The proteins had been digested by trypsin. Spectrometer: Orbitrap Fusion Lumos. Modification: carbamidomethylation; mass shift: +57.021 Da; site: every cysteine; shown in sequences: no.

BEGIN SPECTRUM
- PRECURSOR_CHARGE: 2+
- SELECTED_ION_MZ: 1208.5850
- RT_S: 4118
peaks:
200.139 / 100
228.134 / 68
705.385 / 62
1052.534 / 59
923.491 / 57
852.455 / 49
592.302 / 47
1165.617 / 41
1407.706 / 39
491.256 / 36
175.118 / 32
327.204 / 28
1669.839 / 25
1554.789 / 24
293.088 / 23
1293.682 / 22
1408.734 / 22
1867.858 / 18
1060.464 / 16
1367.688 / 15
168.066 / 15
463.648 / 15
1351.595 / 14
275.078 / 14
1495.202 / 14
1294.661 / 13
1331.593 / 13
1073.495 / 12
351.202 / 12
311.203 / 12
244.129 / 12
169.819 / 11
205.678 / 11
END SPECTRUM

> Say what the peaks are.
175.118: y1+
200.139: a2+
228.134: b2+
327.204: b3+
491.256: y4+
592.302: y5+
705.385: y6+
852.455: y7+
923.491: y8+
1052.534: y9+
1165.617: y10+
1293.682: y11+
1554.789: y13+

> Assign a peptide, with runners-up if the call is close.
#1 NIVSADM(+15.99)DFNQLEAFLTSQTR | 90%

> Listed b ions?
b2 and b3.

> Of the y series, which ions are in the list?
y1, y4, y5, y6, y7, y8, y9, y10, y11 and y13.

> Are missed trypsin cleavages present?
No site was missed.

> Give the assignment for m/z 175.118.
Identity of m/z 175.118: y1+ - the last residue (R), charge 1+.